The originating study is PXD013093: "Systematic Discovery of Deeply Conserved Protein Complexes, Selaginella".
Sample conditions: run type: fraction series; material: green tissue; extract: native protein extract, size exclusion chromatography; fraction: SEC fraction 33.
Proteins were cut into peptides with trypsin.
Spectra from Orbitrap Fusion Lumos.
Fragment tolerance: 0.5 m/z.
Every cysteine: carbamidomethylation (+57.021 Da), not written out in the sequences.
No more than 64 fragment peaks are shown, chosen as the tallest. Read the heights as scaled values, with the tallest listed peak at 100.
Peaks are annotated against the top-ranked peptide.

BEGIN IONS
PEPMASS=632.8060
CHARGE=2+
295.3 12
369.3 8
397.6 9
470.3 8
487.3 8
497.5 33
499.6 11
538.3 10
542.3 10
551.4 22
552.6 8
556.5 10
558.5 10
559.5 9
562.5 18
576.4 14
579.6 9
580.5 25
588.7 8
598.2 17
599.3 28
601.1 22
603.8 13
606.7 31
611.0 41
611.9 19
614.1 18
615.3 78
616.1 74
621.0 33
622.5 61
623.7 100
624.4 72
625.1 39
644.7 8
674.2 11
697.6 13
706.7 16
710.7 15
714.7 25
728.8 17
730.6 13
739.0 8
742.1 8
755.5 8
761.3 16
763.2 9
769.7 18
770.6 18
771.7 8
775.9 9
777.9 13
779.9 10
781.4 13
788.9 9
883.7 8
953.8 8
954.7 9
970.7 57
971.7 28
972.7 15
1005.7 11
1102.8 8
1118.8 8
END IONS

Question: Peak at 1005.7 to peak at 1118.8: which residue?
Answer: The gap amounts to 113.1; the matching residue is leucine or isoleucine (L/I) at residue mass 113.1.

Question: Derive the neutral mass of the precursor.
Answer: Neutral mass = 2 × (m/z − 1.00728) = 1263.597 Da.

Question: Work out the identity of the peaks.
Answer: 551.4 is y5; 622.5 is y6 +A; 769.7 is y7 +F; 883.7 is y8 +N; 970.7 is y9 +S; 295.3 is b2 +FF; 714.7 is b6; 1005.7 is b9 +GSM(+15.99); 1118.8 is b10 +I; 697.6 is b6-NH3; 623.7 is precursor-H2O^2; 552.6 is y5 13C; 971.7 is y9 13C

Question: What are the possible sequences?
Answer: FFSNFAGSM(+15.99)IK, confident, 99%

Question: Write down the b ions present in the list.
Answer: b2, b6, b9 and b10.